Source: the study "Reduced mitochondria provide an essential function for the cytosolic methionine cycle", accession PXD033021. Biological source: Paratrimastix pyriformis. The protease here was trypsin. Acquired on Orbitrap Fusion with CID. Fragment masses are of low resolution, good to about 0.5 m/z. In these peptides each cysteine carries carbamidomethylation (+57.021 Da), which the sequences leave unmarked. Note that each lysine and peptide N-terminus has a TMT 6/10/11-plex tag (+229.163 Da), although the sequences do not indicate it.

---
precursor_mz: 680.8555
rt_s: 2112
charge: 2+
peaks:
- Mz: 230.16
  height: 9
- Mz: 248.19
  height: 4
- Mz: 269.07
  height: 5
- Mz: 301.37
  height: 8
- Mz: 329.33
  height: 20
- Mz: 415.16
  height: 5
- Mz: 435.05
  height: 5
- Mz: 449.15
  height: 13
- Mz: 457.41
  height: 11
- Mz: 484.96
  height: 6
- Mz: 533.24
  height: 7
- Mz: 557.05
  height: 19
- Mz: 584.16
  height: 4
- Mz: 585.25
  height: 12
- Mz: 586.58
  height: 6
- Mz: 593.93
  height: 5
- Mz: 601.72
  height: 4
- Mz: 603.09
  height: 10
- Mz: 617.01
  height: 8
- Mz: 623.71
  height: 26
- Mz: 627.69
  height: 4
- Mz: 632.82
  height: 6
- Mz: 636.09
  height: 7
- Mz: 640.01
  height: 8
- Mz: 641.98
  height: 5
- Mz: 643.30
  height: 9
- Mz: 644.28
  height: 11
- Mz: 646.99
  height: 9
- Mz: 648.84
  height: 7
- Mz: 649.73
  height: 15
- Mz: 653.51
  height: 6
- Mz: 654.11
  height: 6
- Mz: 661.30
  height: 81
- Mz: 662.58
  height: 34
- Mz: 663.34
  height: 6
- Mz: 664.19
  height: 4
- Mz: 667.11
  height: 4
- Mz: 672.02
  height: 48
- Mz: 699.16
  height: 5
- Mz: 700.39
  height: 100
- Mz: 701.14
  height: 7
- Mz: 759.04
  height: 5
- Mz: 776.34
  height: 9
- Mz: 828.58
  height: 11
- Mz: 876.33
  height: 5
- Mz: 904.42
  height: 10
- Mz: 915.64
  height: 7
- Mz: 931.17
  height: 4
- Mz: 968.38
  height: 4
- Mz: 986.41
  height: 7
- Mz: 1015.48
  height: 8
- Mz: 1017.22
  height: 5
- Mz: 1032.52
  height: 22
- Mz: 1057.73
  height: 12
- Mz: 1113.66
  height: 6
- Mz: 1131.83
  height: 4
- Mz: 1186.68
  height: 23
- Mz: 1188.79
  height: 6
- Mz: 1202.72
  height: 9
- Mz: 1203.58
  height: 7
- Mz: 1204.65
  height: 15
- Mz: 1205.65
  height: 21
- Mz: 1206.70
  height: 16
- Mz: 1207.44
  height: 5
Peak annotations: 533.24 y5, 661.30 y6, 776.34 y7, 904.42 y8, 1032.52 y9, 329.33 b1, 457.41 b2, 585.25 b3, 700.39 b4, 828.58 b5, 915.64 b6, 986.41 b7, 1057.73 b8, 1186.68 b9, 643.30 y6-H2O, 644.28 y6-NH3, 1015.48 y9-NH3, 301.37 a1, 672.02 precursor-H2O++
Interpretation: VQQDQSAAER, secure, 99%
Precursor mass error: +1.4 ppm
Cleavages seen: 9 of 9
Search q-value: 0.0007
Source protein: peptidylprolyl isomerase (PAPYR_3706, A0ABQ8UNC5)
Taxon: Paratrimastix pyriformis
Neutral mass: 1359.696 Da
Stretches of unproven order: none